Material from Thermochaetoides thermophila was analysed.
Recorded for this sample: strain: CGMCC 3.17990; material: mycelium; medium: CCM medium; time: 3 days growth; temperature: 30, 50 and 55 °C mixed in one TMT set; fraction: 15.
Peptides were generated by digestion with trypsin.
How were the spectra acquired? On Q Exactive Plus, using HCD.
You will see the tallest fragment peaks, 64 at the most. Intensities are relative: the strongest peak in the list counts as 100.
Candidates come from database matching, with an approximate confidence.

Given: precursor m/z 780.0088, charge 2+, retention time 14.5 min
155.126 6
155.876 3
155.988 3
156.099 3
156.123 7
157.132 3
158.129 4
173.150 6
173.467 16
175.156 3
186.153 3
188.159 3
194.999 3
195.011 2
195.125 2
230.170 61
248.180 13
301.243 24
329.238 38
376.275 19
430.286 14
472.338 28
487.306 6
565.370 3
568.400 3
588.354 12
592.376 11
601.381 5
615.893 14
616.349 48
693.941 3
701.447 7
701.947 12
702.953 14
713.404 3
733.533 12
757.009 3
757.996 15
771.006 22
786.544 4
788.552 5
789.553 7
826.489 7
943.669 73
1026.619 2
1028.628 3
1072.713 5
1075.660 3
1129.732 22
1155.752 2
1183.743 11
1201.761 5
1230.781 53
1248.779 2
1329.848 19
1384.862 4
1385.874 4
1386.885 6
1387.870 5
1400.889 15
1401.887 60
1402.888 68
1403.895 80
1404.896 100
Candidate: (+229.16)-VTGEPLK(+229.16)K(+229.16), 99%
Mods: a TMT 6/10/11-plex tag on the N-terminus, a TMT 6/10/11-plex tag on K7 and a TMT 6/10/11-plex tag on K8
Formula: C63[13C]12H130N13[15N]3O18
Error: -2.1 ppm
Residues the ladder does not order: none
Peak labels:
ion	m/z
y1	376.275
y2	733.533
y4	943.669
y4++	472.338
y5	1072.713
y6	1129.732
y6++	565.370
y7	1230.781
y7++	615.893
b1	329.238
b2	430.286
b3	487.306
b4	616.349
b5	713.404
b6	826.489
b7	1183.743
b7++	592.376
a1	301.243
a4	588.354
a7	1155.752
prec-H2O++	771.006
PLK(+229.16) internal	568.400
tag ion	230.170